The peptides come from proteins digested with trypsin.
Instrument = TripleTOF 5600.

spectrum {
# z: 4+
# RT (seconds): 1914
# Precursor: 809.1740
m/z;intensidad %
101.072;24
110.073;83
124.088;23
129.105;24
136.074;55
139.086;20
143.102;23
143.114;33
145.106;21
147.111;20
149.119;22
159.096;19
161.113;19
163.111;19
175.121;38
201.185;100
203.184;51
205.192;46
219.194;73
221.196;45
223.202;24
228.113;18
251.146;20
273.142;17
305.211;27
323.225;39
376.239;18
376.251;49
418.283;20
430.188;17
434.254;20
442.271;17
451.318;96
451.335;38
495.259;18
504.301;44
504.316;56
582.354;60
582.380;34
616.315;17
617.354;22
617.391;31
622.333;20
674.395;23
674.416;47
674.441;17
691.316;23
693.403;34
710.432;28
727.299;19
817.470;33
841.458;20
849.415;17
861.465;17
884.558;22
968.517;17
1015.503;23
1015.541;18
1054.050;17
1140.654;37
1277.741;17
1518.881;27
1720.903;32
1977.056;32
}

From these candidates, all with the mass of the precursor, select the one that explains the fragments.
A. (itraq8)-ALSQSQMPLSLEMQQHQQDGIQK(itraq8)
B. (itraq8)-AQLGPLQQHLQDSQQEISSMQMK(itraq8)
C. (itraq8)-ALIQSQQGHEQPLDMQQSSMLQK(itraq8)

Selected: B, (itraq8)-AQLGPLQQHLQDSQQEISSMQMK(itraq8). b and y ions with a match: 3 for A, 14 for B and 2 for C.

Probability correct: 0.99
What each peak is: {"451.318": "y1", "582.354": "y2", "841.458": "y4", "1015.503": "y6", "376.251": "b1", "504.301": "b2", "617.391": "b3", "674.416": "b4", "884.558": "b6", "1140.654": "b8", "1277.741": "b9", "1518.881": "b11", "1720.903": "b13", "1977.056": "b15", "693.403": "y3-NH3", "849.415": "y12-H2O²⁺", "101.072": "Imm-Q", "110.073": "Imm-H", "305.211": "whole tag"}